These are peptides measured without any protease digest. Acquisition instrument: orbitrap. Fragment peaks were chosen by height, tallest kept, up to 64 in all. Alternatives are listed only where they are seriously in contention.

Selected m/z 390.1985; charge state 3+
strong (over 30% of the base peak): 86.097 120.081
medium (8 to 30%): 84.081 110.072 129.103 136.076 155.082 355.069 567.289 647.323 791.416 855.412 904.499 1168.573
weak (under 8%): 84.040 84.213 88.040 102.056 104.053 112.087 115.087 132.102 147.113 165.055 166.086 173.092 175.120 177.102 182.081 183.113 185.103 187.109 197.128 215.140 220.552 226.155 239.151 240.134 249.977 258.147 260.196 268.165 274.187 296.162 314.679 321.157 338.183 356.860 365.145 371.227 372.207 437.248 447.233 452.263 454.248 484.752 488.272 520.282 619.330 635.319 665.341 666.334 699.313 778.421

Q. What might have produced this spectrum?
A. EAIRDM[Oxidation]VRY (prob. 99%)

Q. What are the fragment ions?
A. 182.081 [y1], 338.183 [y2], 437.248 [y3], 699.313 [y5], 855.412 [y6], 484.752 [y7^2], 321.157 [y2-17], 635.319 [y5-64], 791.416 [y6-64], 904.499 [y7-64], 296.162 [b3-18], 452.263 [b4-18], 567.289 [b5-18], 102.056 [a1], 173.092 [a2], 1168.573 [precursor], 86.097 [immonium L/I], 88.040 [immonium D], 104.053 [immonium M], 112.087 [immonium R-17], 136.076 [immonium Y]

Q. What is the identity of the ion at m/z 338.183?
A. m/z: 338.183 | Ion: y2 | Description: the last 2 residues (RY), charge 1+

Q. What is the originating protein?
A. N-lysine methyltransferase SMYD2 (SMYD2, Q9NRG4), residues 289 to 297.